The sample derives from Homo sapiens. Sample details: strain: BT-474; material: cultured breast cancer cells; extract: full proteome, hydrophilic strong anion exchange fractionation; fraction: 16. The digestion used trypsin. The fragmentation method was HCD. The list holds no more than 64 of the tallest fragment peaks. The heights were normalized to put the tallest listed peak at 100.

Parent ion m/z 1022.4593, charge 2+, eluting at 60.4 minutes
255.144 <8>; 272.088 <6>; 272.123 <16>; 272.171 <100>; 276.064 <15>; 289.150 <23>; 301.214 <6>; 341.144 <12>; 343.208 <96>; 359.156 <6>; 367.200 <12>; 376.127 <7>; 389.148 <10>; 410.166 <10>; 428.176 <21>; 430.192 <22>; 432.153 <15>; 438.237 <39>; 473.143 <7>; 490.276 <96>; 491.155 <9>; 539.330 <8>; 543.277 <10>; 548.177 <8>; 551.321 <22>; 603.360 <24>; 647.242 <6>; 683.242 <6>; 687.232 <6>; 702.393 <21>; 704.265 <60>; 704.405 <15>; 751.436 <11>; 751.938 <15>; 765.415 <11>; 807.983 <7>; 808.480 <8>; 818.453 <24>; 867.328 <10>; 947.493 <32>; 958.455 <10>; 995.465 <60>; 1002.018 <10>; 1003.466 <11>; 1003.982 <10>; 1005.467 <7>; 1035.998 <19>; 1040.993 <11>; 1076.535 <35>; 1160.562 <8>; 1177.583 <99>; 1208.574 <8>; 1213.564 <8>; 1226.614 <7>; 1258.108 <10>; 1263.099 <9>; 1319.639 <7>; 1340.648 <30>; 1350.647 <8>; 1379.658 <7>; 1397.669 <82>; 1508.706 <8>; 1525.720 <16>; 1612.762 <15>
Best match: [+43.0058]-LDC[+57.0215]SQGYTEENTIFAPR (high, 99%)
Modifications: carbamylation on the N-terminus and carbamidomethylation on C3; Molecular formula: C86H130N24O32S; Mass error: +1.8 ppm; Bonds covered: 14 of 16; From protein: Protein PBDC1 (PBDC1, Q9BVG4); Order not fixed by the main ion series: L1-D2, P16-R17
Identified fragments: 255.144 = y2-17; 272.123 = b2; 272.171 = y2; 276.064 = int. DC[+57.0215]; 343.208 = y3; 376.127 = int. C[+57.0215]SQ; 432.153 = b3; 490.276 = y4; 491.155 = int. DC[+57.0215]SQ; 603.360 = y5; 647.242 = b5; 687.232 = b6-17; 704.265 = b6; 704.405 = y6; 818.453 = y7; 867.328 = b7; 947.493 = y8; 1076.535 = y9; 1160.562 = y10-17; 1177.583 = y10; 1340.648 = y11; 1379.658 = y12-18; 1397.669 = y12; 1508.706 = y13-17; 1525.720 = y13; 1612.762 = y14